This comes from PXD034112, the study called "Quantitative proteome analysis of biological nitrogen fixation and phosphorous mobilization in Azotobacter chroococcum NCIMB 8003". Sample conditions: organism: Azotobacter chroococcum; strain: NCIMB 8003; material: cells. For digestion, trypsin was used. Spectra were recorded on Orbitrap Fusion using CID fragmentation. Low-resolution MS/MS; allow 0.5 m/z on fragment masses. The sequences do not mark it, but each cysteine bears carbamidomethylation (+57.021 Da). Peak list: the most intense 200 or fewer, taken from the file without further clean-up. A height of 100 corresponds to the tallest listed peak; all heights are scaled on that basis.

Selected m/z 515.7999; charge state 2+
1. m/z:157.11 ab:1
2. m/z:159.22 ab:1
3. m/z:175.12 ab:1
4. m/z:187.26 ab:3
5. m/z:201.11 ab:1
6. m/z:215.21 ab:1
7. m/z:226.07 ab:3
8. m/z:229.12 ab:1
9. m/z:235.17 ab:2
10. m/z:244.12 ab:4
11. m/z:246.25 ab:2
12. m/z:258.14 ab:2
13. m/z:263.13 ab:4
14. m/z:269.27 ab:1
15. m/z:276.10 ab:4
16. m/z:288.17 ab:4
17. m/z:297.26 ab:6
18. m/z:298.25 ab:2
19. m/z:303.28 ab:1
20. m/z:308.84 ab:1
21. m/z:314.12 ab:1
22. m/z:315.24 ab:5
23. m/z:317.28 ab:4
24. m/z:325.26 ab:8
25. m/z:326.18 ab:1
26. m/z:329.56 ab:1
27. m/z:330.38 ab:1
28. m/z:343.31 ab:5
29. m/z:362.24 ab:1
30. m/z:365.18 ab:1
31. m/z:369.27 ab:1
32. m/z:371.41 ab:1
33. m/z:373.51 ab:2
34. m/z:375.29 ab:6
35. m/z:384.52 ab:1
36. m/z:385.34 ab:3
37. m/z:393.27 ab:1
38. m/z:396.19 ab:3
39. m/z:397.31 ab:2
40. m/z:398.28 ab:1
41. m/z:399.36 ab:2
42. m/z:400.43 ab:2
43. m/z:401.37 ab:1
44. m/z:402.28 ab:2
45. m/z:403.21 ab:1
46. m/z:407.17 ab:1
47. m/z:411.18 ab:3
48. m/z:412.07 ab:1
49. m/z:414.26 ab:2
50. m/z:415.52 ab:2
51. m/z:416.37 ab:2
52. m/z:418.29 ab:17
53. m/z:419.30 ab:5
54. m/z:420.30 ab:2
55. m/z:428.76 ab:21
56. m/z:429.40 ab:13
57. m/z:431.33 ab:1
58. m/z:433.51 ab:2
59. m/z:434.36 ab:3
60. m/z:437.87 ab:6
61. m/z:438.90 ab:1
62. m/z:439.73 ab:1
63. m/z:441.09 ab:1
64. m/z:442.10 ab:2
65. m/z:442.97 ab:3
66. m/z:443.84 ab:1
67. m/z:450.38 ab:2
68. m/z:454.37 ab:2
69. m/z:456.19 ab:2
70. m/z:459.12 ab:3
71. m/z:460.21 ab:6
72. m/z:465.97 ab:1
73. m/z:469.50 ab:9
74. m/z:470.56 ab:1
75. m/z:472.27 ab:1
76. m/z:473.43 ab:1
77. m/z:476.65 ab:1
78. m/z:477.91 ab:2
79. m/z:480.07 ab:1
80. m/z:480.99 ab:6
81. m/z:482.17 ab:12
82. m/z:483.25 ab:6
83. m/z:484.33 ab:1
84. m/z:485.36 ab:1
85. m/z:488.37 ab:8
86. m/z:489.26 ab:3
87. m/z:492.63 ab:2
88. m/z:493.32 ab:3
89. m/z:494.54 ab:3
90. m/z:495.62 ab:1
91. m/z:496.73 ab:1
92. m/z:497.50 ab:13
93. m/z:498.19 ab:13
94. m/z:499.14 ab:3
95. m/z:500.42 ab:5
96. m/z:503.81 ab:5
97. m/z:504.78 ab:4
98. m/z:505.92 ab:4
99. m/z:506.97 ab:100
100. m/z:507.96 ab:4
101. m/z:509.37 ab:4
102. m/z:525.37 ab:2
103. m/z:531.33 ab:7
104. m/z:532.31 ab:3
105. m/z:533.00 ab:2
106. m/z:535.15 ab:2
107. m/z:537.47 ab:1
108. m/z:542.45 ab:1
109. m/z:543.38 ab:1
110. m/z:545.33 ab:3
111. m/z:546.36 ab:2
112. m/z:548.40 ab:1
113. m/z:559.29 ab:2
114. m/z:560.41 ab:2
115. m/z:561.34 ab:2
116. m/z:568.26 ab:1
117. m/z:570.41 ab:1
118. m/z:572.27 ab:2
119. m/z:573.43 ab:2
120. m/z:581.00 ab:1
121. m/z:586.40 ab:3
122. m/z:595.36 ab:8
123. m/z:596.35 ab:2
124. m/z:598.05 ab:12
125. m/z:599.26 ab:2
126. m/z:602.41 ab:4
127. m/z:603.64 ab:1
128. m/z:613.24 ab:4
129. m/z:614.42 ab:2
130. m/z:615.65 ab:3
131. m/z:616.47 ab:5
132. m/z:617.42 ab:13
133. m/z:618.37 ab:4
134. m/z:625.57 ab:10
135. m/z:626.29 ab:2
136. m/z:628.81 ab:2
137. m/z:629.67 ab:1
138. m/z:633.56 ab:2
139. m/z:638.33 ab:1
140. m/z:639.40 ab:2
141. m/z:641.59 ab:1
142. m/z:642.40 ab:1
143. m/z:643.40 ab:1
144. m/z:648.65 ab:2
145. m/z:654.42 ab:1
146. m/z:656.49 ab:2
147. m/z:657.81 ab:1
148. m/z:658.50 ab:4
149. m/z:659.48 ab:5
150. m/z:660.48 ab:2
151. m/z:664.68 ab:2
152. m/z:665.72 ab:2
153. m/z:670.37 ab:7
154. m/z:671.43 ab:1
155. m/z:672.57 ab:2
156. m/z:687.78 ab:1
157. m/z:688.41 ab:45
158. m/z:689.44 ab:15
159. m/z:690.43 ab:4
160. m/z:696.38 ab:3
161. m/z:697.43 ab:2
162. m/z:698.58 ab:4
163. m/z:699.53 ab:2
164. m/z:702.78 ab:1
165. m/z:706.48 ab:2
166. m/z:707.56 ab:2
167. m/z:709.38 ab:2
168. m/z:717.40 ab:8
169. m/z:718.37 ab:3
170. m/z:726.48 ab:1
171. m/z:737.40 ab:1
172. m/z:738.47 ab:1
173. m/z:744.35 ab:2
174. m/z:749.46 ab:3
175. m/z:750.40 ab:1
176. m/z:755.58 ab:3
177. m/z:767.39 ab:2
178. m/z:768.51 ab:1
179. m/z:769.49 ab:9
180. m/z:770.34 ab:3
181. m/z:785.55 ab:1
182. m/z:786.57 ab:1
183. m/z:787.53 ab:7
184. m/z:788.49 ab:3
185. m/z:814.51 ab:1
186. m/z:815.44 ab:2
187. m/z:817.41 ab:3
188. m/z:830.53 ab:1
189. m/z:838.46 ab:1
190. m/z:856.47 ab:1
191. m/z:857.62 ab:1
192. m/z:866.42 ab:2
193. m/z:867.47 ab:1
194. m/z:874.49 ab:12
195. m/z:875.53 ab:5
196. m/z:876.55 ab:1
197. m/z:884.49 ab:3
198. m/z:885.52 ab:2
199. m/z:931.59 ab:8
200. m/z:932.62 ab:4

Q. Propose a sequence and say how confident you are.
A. VGSVAELVEK - 99%

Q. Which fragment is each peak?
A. y3 = 375.29, y4 = 488.37, y5 = 617.42, y6 = 688.41, y7 = 787.53, y8 = 874.49, y9 = 931.59, b3 = 244.12, b4 = 343.31, b5 = 414.26, b7 = 656.49, b8 = 755.58, b9 = 884.49, y7-H2O = 769.49, y8-H2O^2 = 428.76, b4-H2O = 325.26, a4 = 315.24, prec-H2O^2 = 506.97, y4 iso1 = 489.26, y5 iso1 = 618.37, y6 iso1 = 689.44, y7-H2O iso1 = 770.34, y7 iso1 = 788.49, y8 iso1 = 875.53, b9 iso1 = 885.52, y9 iso1 = 932.62

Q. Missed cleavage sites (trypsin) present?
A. None were missed.

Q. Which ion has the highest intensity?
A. m/z 506.97 is due to prec-H2O^2, that is, the whole peptide after loss of water.

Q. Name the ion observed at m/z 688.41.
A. m/z 688.41: y6, the last 6 residues (AELVEK), charge 1+.

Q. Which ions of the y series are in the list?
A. y3, y4, y5, y6, y7, y8 and y9.